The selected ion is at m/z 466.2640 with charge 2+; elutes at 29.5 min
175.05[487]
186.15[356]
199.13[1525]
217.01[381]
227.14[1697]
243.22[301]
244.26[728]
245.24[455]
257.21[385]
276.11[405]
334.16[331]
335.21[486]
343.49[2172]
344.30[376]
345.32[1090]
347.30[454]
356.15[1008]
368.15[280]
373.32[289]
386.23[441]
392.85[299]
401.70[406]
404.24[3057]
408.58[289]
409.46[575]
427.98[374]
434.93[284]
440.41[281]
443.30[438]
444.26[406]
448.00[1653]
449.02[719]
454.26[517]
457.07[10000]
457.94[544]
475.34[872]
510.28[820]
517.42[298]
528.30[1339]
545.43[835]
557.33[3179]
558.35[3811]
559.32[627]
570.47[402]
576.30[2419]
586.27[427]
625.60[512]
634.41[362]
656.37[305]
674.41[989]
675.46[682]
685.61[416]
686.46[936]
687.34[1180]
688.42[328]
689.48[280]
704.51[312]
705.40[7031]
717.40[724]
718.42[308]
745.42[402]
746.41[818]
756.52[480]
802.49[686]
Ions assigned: 175.05 is y1, 276.11 is y2, 347.30 is y3, 404.24 is y4, 475.34 is y5, 576.30 is y6, 705.40 is y7, 227.14 is b2, 356.15 is b3, 528.30 is b5, 656.37 is b7, 386.23 is y4-18, 687.34 is y7-18, 510.28 is b5-18, 199.13 is a2, 557.33 is a6, 457.07 is parent-18(2+), 688.42 is y7-18 13C
ID: LLETAGATR
How sure: 99%
Chemical formula: C39H70N12O14; Calculated monoisotopic mass: 930.5134 Da; Error: +0.0 ppm; Share of listed intensity explained: 56%; Bonds covered: 7 of 8; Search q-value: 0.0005; Protein: Ribose-phosphate pyrophosphokinase (prs, P14193); Position in protein: 121-129; Taxon: Bacillus subtilis; Termini: one end was not made by the enzyme; Residues the ladder does not order: none

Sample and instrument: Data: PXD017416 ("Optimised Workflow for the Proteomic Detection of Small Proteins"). Derived from Bacillus subtilis subsp. subtilis str. 168. Recorded for this sample: strain: 168 trp+; material: cells; extract: trypsin digest; method: LTQ Orbitrap Elite, CID. The protease used was trypsin. Fragment ions were generated by CID. Fragment m/z values are accurate only to about 0.5.